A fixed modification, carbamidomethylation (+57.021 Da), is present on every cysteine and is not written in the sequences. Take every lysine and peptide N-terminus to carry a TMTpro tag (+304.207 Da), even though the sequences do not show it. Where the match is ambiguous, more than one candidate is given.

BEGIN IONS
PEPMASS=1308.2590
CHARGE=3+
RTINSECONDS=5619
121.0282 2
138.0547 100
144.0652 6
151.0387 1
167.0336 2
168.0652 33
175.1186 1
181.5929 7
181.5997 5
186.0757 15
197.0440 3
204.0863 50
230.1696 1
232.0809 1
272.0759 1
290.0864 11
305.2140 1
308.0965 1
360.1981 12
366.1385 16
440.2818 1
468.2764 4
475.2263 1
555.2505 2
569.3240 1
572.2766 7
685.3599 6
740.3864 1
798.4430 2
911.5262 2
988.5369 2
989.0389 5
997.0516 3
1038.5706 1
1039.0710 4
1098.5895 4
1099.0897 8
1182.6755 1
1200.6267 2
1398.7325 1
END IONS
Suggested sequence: YTGN(HexNAc4Hex5NeuGc1)ASALLILPDQGR 90%
Calculated monoisotopic mass: 3921.7684 Da
Share of listed intensity explained: 89%
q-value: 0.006
Stretches of unproven order: G3-N4, S6-L8, Q14-G15
Marked peaks: 138.05 HexNAc fragment; 144.07 HexNAc fragment; 168.07 HexNAc-2H2O; 175.12 y1+; 186.08 HexNAc-H2O; 204.09 HexNAc; 290.09 NeuGc-H2O; 305.21 whole tag; 308.10 NeuGc; 360.20 y3+; 366.14 HexHexNAc; 440.28 a1+; 468.28 b1+; 475.23 y4+; 555.25 y5-NH3+; 569.32 b2+; 572.28 y5+; 685.36 y6+; 740.39 b4+; 798.44 y7+; 911.53 y8+; 997.05 Y0++; 1098.59 Y1++; 1099.09 Y1++ isotope; 1182.68 y11+

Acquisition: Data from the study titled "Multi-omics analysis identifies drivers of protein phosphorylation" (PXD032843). The biological source of the sample is Mus musculus. Experimental condition: strain: Collaborative Cross strains (mixed in multiplex); material: heart; treatment: fasted 6 hours; extract: Fe-NTA phosphopeptide enrichment; multiplexed samples: male and female mice of 58 Collaborative Cross strains plus pooled reference. The protease here was trypsin. Fragmentation technique: HCD.